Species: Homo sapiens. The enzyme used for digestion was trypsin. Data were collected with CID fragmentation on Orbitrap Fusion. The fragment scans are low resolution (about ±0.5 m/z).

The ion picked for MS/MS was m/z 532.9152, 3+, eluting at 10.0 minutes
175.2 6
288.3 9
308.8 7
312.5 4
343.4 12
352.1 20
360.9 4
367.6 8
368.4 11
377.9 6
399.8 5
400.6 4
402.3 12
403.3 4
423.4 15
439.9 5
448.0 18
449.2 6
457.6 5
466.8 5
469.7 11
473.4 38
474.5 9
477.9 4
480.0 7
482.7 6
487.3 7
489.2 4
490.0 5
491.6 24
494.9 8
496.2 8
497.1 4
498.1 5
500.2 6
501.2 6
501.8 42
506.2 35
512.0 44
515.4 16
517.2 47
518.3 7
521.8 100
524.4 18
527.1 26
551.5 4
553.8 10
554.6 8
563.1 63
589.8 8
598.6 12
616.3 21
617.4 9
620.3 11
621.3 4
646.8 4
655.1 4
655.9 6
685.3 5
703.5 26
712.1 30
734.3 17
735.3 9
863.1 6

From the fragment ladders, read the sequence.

Charge 3+ and m/z 532.9152 put the neutral mass of the precursor at 1595.724 Da.

The y series is read from the C-terminus and starts from water plus a proton (19.018):
y1 175.2: +156.2 = R
y2 288.3: +113.1 = L/I
y3 402.3: +114.0 = N
y4 473.4: +71.1 = A
y5 620.3: +146.9 = a gap consistent with F, or M(+15.99)
y6 734.3: +114.0 = N
The whole peptide (MH+) lies 862.4 above the last y ion, matching a gap (residues unknown)

b fragments, read from the N-terminus, starting with one proton (1.007):
b2 487.3: +486.3 = a gap that may be A + W, or C(+57.02) + P, or E + Q, or R + T, after taking off the terminal +229.16 (this step gives no order)
b3 616.3: +129.0 = E

From b 616.3, y 734.3 and the neutral mass: 247.1 = a gap that may be C(+57.02) + S (this step gives no order)

So far the sequence reads {486.3}E{247.1}N{146.9}ANLR, with masses in place of the unread parts. L stands for leucine or isoleucine, which have the same mass.

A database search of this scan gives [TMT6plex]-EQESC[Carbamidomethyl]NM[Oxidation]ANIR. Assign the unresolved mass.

[TMT6plex]-EQ accounts for the 486.3 gap (calc. 486.264).
SC[Carbamidomethyl] accounts for the 247.1 gap (calc. 247.063).
M[Oxidation] accounts for the 146.9 gap (calc. 147.035).
Peptide mass: 1595.723 Da (calculated).

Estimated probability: 99%
Peaks accounted for:
mz,ion
175.2,y1
288.3,y2
402.3,y3
403.3,y3 isotope
423.4,b5-18(2+)
448.0,y7(2+)
473.4,y4
474.5,y4 isotope
487.3,b2
489.2,b6(2+)
491.6,y8(2+)
527.1,precursor-18(3+)
553.8,b7-18(2+)
563.1,b7(2+)
598.6,b8(2+)
616.3,b3
617.4,b3 isotope
620.3,y5
621.3,y5 isotope
712.1,b10(2+)
734.3,y6
735.3,y6 isotope